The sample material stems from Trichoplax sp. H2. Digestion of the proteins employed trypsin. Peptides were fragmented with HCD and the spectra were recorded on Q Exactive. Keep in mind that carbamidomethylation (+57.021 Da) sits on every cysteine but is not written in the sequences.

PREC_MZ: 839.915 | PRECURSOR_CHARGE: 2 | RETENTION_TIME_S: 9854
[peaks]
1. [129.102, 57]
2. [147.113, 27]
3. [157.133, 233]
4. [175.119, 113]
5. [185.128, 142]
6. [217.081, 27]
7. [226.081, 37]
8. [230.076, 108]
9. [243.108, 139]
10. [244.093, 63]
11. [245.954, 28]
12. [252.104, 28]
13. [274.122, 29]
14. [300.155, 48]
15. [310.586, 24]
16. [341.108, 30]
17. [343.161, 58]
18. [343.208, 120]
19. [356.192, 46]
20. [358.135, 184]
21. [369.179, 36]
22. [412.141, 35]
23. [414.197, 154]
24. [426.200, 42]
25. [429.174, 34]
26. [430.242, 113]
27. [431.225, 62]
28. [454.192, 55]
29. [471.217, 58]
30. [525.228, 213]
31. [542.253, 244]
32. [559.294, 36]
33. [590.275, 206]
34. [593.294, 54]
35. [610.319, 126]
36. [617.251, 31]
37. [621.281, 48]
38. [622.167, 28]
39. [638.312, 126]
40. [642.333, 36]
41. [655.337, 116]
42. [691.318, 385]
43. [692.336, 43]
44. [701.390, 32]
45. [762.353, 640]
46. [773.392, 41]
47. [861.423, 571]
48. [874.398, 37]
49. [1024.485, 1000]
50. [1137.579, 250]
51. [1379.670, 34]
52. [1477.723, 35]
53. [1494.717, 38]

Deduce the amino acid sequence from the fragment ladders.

The precursor, m/z 839.915 with charge state 2+, has neutral mass 1677.815 Da.

y series, C-terminal end first, starting from the mass of water plus a proton (19.018):
y1 175.119: +156.101 = R
y3 343.208: +168.089 = a gap that could be A + P
y4 430.242: +87.034 = S
y5 590.275: +160.033 = C(+57.02)
y6 691.318: +101.043 = T
y7 762.353: +71.035 = A
y8 861.423: +99.070 = V
y9 1024.485: +163.062 = Y
y10 1137.579: +113.094 = L/I
y12 1379.670: +242.091 = a gap that could be N + Q
MH+ minus the last y ion: 299.15 = a gap that could be L/I + W

Beginning at a proton (1.007), read the b ions from the N-terminus:
b2 185.128: +184.121 = a gap that could be A + L/I
b3 300.155: +115.027 = D
b4 414.197: +114.042 = N
b5 542.253: +128.056 = Q
b6 655.337: +113.084 = L/I

Together the steps give <gap 184.121>DNQLYVATCS<gap 168.089>R, with each open stretch written as its mass. Any L could be I.

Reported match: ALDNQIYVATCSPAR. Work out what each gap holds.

AL accounts for the 184.121 gap (calc. 184.121).
PA accounts for the 168.089 gap (calc. 168.090).
The whole peptide comes to 1677.814 Da, against 1677.815 measured.

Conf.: 0.99
Assigned peaks: a2 at 157.13, y1 at 175.12, b2 at 185.13, internal DN at 230.08, internal NQ at 243.11, b3 at 300.16, internal LDN at 343.16, y3 at 343.21, internal NQI at 356.19, internal DNQ at 358.14, b4 at 414.20, y4 at 430.24, internal LDNQ at 471.22, b5-NH3 at 525.23, b5 at 542.25, y5 at 590.28, b6-NH3 at 638.31, b6 at 655.34, y6 at 691.32, y7 at 762.35, y8 at 861.42, y9 at 1024.49, y10 at 1137.58, y12 at 1379.67